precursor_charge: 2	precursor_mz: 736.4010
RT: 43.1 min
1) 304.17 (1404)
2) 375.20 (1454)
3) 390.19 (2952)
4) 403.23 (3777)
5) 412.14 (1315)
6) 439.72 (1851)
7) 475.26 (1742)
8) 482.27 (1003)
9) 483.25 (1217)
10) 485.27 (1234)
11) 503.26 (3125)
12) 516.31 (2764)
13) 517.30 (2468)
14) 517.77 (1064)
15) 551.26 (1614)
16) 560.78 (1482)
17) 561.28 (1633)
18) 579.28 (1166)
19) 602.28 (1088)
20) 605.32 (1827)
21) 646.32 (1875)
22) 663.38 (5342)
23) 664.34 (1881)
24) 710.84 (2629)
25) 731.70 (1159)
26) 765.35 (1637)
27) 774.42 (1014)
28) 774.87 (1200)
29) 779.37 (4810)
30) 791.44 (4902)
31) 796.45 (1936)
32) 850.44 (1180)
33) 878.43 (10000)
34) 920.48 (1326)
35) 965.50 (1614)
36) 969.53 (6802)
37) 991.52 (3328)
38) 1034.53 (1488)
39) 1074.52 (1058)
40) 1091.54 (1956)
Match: FGVAQPNIQALEGK (probable, 90%)
Molecular formula: C66H106N18O20
Calculated mass: 1470.7831 Da
Precursor error: +3.0 ppm
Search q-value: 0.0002
Stretches of unproven order: F1-V3, P6-Q9, A10-K14
Peak identities:
1) 304.17 (1404) [b3]
2) 375.20 (1454) [b4]
3) 390.19 (2952) [?]
4) 403.23 (3777) [?]
5) 412.14 (1315) [?]
6) 439.72 (1851) [?]
7) 475.26 (1742) [a5]
8) 482.27 (1003) [?]
9) 483.25 (1217) [?]
10) 485.27 (1234) [y9^2+]
11) 503.26 (3125) [b5]
12) 516.31 (2764) [?]
13) 517.30 (2468) [y5]
14) 517.77 (1064) [?]
15) 551.26 (1614) [?]
16) 560.78 (1482) [?]
17) 561.28 (1633) [?]
18) 579.28 (1166) [?]
19) 602.28 (1088) [?]
20) 605.32 (1827) [?]
21) 646.32 (1875) [?]
22) 663.38 (5342) [?]
23) 664.34 (1881) [?]
24) 710.84 (2629) [?]
25) 731.70 (1159) [?]
26) 765.35 (1637) [?]
27) 774.42 (1014) [?]
28) 774.87 (1200) [?]
29) 779.37 (4810) [?]
30) 791.44 (4902) [?]
31) 796.45 (1936) [?]
32) 850.44 (1180) [?]
33) 878.43 (10000) [?]
34) 920.48 (1326) [?]
35) 965.50 (1614) [?]
36) 969.53 (6802) [y9]
37) 991.52 (3328) [?]
38) 1034.53 (1488) [?]
39) 1074.52 (1058) [?]
40) 1091.54 (1956) [?]

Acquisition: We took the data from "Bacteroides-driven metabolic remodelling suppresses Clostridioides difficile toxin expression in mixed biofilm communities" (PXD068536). Organism(s): Phocaeicola dorei CL02T00C15. The study asks how Bacteroides species change Clostridioides difficile toxin expression in mixed biofilms. Proteomics compares Phocaeicola (Bacteroides) dorei biofilms grown alone with biofilms co-cultured with C. difficile, three biological replicates each. Sample conditions: strain: CL02T00C15; medium: SAB+ broth. Protein digestion was performed with trypsin. Spectra were acquired on timsTOF Pro.